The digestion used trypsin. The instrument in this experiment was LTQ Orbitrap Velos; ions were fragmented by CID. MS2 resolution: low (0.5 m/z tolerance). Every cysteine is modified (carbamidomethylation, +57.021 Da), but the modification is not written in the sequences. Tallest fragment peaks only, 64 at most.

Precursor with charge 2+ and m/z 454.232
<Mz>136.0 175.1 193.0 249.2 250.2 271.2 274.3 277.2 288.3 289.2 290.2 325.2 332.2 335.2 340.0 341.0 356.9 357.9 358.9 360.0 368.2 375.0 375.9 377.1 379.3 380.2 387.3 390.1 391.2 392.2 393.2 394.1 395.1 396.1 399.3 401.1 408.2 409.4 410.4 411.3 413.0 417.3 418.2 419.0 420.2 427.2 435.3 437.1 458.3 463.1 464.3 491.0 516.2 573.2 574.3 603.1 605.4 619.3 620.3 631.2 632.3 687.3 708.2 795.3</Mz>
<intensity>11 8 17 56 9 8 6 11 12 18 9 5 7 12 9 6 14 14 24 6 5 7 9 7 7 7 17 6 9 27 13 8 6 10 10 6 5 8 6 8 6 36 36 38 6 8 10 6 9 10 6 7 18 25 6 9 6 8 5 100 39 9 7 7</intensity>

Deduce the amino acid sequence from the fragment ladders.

Neutral mass 906.449 Da (precursor m/z 454.232, 2+).

Starting from water plus a proton (19.018), the y series reads from the C-terminus:
y1 175.1: +156.1 = R
y ion 289.2: +114.1 = a mass that would fit N, or G + G
y ion 417.3: +128.1 = K/Q
y ion 516.2: +98.9 = V
y ion 631.2: +115.0 = D
End of the y ladder to MH+: 276.3 = a gap consistent with E + F, or E + M(+15.99), or L/I + Y

With a proton (1.007) as the starting point, the b ladder from the N-terminus reads:
b2 277.2: +276.2 = a gap consistent with E + F, or E + M(+15.99), or L/I + Y
b3 392.2: +115.0 = D
b5 619.3: +227.1 = a gap consistent with A + R, or K/Q + V, or L/I + N
Last b ion to whole peptide (MH+, less water): 270.1 = a gap consistent with N + R

Reading, N- to C-terminus: <276.2>DV(K/Q)<114.1>R (unresolved stretches are given as masses).

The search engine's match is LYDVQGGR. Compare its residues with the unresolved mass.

276.2 = LY (calculated 276.147)
114.1 = GG (calculated 114.043)
The peptide's calculated mass is 906.456 Da.

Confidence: 0.99
Interpreted peaks:
* 631.2 = y6
* 249.2 = a2
* 632.3 = y6 iso1
* 417.3 = y4
* 392.2 = b3
* 289.2 = y3
* 516.2 = y5
* 277.2 = b2
* 136.0 = imm. Y
* 619.3 = b5
* 175.1 = y1
* 271.2 = y3-H2O